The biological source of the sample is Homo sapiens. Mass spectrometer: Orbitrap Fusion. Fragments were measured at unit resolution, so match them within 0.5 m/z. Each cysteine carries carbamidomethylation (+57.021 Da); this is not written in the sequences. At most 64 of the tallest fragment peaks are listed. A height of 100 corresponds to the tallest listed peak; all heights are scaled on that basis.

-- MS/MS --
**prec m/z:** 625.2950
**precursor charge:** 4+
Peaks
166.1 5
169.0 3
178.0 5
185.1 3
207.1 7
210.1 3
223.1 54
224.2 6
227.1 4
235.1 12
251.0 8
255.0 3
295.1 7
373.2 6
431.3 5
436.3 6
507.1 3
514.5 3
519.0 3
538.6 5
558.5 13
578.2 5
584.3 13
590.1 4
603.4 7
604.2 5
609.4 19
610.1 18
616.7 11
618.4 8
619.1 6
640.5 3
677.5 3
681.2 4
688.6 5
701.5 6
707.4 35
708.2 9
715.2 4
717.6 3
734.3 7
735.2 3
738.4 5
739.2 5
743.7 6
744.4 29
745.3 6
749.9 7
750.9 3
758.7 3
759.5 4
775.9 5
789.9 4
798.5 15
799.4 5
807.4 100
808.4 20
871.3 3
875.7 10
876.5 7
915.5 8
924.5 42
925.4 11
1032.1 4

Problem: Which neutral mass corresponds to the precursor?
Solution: Mass (neutral) 2497.151 Da, computed as (m/z − 1.00728) × 4.

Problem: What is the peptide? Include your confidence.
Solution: SYQGGSAPHPSGR[Label:13C(6)15N(4)]PTHHGYSQNR[Label:13C(6)15N(4)]
Chance of being right: 99%
Runners-up: none in contention

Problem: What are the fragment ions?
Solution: 185.1 [y1]; 677.5 [y5]; 734.3 [y6]; 871.3 [y7]; 807.4 [y14 2+]; 875.7 [y15 2+]; 584.3 [y15 3+]; 924.5 [y16 2+]; 616.7 [y16 3+]; 1032.1 [y19 2+]; 707.4 [y20 3+]; 251.0 [b2]; 223.1 [a2]; 798.5 [y14-H2O 2+ or y22-H2O 3+]; 735.2 [y6 13C]

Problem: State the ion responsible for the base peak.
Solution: It is y14 2+ at m/z 807.4: the last 14 residues (PSGRPTHHGYSQNR), charge 2+.